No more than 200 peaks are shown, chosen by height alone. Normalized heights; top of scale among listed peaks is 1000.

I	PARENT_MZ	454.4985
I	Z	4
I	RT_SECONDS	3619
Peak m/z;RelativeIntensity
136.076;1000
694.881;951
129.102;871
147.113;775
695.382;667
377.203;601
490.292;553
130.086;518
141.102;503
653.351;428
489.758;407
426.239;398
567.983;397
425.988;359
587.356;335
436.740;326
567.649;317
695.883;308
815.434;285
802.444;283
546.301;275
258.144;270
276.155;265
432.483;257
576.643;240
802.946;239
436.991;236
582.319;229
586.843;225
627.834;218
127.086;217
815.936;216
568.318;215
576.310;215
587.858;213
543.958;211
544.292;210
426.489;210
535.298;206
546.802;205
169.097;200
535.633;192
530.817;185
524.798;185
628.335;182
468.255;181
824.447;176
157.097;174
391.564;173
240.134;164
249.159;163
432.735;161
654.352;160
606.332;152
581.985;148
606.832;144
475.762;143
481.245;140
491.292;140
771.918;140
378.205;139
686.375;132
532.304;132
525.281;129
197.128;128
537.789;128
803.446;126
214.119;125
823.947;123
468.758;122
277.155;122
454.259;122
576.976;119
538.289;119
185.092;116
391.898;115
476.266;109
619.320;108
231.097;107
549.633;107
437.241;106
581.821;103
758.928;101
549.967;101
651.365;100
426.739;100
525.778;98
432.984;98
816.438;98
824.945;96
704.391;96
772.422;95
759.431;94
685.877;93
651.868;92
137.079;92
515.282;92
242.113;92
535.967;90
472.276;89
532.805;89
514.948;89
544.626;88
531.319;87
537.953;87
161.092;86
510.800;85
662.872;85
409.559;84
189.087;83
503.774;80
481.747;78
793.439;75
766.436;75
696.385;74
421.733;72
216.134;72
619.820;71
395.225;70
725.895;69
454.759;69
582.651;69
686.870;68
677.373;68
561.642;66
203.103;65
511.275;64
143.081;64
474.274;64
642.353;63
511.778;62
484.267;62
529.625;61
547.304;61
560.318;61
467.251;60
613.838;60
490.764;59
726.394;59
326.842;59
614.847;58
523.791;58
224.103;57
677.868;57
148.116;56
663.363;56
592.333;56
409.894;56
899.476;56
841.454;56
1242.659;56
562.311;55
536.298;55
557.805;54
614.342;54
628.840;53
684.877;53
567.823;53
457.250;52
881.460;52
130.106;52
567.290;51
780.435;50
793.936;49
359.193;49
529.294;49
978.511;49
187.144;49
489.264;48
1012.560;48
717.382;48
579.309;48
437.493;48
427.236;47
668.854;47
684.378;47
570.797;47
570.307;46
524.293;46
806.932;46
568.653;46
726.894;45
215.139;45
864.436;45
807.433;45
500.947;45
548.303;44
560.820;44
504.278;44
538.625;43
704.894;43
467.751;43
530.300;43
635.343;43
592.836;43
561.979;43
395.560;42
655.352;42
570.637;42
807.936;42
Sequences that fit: {"(+43.01)-APSKSELRHLYLTEK": 0.75, "APSK(+43.01)SELRHLYLTEK": 0.15}
The peaks do not settle the modification site.
Peak labels for the leading candidate: 136.076 imm(Y); 694.881 y11^2+; 129.102 y1-H2O; 147.113 y1; 695.382 y11^2+ M+1; 377.203 y3; 490.292 y4; 130.086 y1-NH3; 653.351 y5; 426.239 y14^4+ M+1; 567.983 y14^3+ M+1; 425.988 y14^4+; 567.649 y14^3+; 695.883 y11^2+ M+2; 802.444 y13^2+; 258.144 y2-H2O; 276.155 y2; 802.946 y13^2+ M+1; 586.843 y9^2+; 568.318 y14^3+ M+2; 426.489 y14^4+ M+2; 535.298 y13^3+; 535.633 y13^3+ M+1; 157.097 internal-PS-CO; 391.564 y9^3+; 249.159 internal-LY-CO; 654.352 y5 M+1; 491.292 y4 M+1; 378.205 internal-YLT; 686.375 y11-H2O^2+ M+1; 525.281 b9^2+; 197.128 internal-LT-H2O; 803.446 y13^2+ M+2; 214.119 b4^2+; 277.155 internal-LY; 185.092 internal-PS; 391.898 y9^3+ M+1; 231.097 internal-TE; 581.821 b10^2+; 758.928 y12^2+; 651.365 y10^2+; 426.739 y14^4+ M+3; 525.778 b9^2+ M+1; 759.431 y12^2+ M+1; 685.877 y11-H2O^2+; 651.868 y10^2+ M+1; 137.079 imm(Y) M+1; 535.967 y13^3+ M+2; 472.276 y4-H2O; 793.439 y13-H2O^2+; 766.436 y6; 696.385 y11^2+ M+3; 216.134 internal-SK; 203.103 internal-TE-CO; 642.353 y10-H2O^2+; 148.116 y1 M+1; 536.298 internal-ELRH; 130.106 y1-H2O M+1; 793.936 y13-H2O^2+ M+1; 359.193 y3-H2O; 187.144 internal-LT-CO; 568.653 y14^3+ M+3; 215.139 internal-LT; 635.343 y5-H2O; 655.352 y5 M+2

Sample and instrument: The proteins underwent trypsin digestion. Mass spectrometer: Orbitrap Exploris 480. Fragmentation method: HCD.